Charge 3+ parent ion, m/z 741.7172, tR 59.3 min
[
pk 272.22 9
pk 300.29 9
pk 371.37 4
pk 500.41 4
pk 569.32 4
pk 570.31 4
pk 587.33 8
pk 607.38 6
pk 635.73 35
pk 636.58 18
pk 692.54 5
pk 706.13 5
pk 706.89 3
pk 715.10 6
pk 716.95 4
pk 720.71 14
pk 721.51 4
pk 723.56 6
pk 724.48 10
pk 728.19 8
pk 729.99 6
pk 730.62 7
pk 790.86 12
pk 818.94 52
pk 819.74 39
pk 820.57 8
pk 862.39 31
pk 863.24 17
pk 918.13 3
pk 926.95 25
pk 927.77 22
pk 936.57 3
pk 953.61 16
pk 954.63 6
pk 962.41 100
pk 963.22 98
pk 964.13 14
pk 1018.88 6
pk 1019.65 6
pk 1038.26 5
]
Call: WLAESPVGLPPEE[+57.0215]EDKLTR, 35%; else WLAESPVGLPPE[+57.0215]EEDKLTR, 35%
Localization is not certain.
Annotation, taking the likeliest candidate:
y10 2+	635.73
y11 2+	692.54
y12 2+	720.71
y14 2+	818.94
y15 2+	862.39
y16 2+	926.95
y17 2+	962.41
b2	300.29
b9	953.61
b5-H2O	569.32
a2	272.22
b9 M+1	954.63

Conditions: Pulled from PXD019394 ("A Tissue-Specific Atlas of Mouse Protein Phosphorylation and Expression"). Sample source (organism): Mus musculus. Recorded for this sample: run type: fraction series; material: brain; extract: whole proteome, in-gel tryptic digest; fraction: 1. Peptides were generated by digestion with trypsin. Instrument and fragmentation method: LTQ Orbitrap, CID. Fragment tolerance: 0.5 m/z.